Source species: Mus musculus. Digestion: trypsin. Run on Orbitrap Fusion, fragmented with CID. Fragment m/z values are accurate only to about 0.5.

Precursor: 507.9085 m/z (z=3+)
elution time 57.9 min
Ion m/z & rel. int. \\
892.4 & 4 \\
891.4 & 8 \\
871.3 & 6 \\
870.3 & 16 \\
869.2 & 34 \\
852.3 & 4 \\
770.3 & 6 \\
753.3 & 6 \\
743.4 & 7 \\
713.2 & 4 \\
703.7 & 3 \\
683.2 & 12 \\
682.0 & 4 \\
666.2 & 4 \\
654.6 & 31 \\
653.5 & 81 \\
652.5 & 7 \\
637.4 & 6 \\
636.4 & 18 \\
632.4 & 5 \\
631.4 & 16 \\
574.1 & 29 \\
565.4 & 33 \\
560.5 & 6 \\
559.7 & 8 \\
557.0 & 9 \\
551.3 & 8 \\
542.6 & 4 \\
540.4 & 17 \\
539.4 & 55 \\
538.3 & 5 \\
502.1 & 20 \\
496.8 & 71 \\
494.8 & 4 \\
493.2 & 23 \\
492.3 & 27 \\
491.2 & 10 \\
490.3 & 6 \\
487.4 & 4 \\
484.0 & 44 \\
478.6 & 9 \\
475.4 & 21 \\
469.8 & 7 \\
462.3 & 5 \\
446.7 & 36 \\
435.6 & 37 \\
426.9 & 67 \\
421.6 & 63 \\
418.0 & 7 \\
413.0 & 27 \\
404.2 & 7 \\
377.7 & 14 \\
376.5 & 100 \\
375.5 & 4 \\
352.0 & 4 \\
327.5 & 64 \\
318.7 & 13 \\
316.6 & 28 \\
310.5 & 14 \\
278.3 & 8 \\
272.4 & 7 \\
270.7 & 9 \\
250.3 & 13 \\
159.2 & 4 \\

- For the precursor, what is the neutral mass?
  In daltons, 1520.704, from (m/z − 1.00728) × 3.

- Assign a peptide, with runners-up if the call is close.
  - WC(cam)HDNGVNYK(tmt) (secure, 99%)

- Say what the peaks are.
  [(376.5, "y1"), (539.4, "y2"), (653.5, "y3"), (327.5, "y3++"), (462.3, "y6++"), (484.0, "b3"), (713.2, "b5"), (770.3, "b6"), (869.2, "b7"), (435.6, "b7++"), (492.3, "b8++"), (574.1, "b9++"), (636.4, "y3-NH3"), (502.1, "parent-H2O+++"), (540.4, "y2 iso1"), (637.4, "y3-NH3 iso1"), (654.6, "y3 iso1"), (870.3, "b7 iso1")]

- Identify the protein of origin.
  Fibronectin (Fn1, P11276), residues 2340 to 2349.

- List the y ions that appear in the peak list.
  y1, y2, y3 and y6.

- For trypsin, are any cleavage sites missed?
  It has none.

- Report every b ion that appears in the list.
  b3, b5, b6, b7, b8 and b9.